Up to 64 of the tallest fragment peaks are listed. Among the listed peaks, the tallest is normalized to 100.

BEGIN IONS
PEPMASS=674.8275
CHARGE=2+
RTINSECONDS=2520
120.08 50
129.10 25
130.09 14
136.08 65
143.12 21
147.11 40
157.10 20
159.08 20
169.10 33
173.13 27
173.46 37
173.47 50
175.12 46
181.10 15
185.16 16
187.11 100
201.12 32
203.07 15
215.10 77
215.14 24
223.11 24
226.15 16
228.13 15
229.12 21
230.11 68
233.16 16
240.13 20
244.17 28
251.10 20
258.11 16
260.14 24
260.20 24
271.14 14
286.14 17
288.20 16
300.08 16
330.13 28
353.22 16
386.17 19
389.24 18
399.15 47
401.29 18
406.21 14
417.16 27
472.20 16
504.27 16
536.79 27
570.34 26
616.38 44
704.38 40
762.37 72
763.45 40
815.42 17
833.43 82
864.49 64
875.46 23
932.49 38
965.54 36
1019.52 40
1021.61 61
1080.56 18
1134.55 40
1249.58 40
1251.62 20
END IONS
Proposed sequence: VDDSVESLDELK
Chance of being right: 0.99
Lower-ranked matches: none in contention
Monoisotopic mass: 1347.6406 Da; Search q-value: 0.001; Neutral mass: 1347.640 Da; Cleavage: one end was not made by the enzyme; Order not fixed by the main ion series: S7-L8
Matched peaks: {"129.10": "y1-H2O", "130.09": "y1-NH3", "147.11": "y1", "187.11": "a2", "215.10": "b2", "260.20": "y2", "330.13": "b3", "389.24": "y3", "399.15": "b4-H2O", "417.16": "b4", "504.27": "y4", "704.38": "y6", "815.42": "y7-H2O", "833.43": "y7", "932.49": "y8", "1019.52": "y9", "1134.55": "y10", "1249.58": "y11"}

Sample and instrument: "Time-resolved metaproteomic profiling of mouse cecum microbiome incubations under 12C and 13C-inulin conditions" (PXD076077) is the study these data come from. Proteolysis was carried out with trypsin. Acquired on Orbitrap Fusion with HCD.